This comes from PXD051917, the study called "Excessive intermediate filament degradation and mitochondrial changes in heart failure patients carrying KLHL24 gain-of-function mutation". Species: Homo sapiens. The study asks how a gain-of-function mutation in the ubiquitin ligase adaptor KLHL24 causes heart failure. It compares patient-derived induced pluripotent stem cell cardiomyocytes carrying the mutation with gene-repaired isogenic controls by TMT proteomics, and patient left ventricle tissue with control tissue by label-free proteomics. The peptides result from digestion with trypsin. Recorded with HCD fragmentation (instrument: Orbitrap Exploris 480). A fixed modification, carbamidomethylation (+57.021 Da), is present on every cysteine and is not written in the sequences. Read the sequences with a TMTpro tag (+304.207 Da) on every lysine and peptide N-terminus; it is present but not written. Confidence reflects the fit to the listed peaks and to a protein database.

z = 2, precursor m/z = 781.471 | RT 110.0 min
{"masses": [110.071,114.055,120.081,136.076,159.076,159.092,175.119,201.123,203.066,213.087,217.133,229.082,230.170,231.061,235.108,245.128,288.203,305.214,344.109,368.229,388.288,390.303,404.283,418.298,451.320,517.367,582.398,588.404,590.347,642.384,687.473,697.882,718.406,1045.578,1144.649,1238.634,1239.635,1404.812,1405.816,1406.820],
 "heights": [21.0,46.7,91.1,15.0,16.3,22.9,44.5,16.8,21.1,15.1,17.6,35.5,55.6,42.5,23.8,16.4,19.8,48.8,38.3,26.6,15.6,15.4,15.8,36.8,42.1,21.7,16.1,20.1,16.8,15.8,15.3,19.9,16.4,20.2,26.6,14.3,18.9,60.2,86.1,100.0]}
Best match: LVAVAQSGFPLR
ID confidence: 99%
Competing matches: nothing close
Mods: only the fixed ones | Formula: C66[13C]7H121N17[15N]2O18 | Calculated mass: 1560.9313 Da | Backbone bonds with an ion: 6 of 11 | Protein match: RalBP1-associated Eps domain-containing protein 1 (REPS1, Q96D71) | Protein positions: 75-86 | Taxon: Homo sapiens
Assignments: 175.119 is y1, 288.203 is y2, 1045.578 is y10, 1144.649 is y11, 418.298 is b1, 517.367 is b2, 588.404 is b3, 687.473 is b4, 368.229 is y3-NH3, 390.303 is a1, 120.081 is Imm-F, 305.214 is intact tag